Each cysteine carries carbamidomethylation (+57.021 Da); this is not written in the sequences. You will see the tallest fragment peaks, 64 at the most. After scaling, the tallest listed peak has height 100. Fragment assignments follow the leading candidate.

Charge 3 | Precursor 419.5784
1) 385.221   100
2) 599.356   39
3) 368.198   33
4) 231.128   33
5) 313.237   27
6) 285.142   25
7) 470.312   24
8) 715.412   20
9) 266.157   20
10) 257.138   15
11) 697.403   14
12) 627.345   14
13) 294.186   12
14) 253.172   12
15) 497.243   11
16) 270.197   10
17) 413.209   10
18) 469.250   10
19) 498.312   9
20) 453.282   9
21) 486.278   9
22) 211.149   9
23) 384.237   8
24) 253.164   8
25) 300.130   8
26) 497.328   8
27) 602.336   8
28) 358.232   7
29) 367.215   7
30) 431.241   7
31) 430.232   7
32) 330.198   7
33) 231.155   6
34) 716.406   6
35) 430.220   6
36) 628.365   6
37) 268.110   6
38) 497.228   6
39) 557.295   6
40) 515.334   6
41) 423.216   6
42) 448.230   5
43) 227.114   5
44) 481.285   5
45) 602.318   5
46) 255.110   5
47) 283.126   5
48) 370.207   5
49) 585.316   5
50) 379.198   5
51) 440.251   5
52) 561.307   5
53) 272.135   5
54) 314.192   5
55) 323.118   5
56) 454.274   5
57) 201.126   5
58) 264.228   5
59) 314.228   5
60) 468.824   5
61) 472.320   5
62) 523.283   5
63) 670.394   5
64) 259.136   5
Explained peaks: y2 294.186; y3 431.241; b2 270.197; b3 385.221; b4 498.312; b5 627.345; b2-NH3 253.164; b3-H2O 367.215; b3-NH3 368.198; b4-NH3 481.285; a4 470.312; a5 599.356
Suggested sequence: IRDLEAKHFK (0.99)
PTMs: none; Formula: C57H93N17O15; Theoretical neutral mass: 1255.7037 Da; Error: +7.7 ppm; Intensity explained: 38%; Stretches of unproven order: I1-R2, A6-K7, F9-K10

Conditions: The digesting enzyme was trypsin.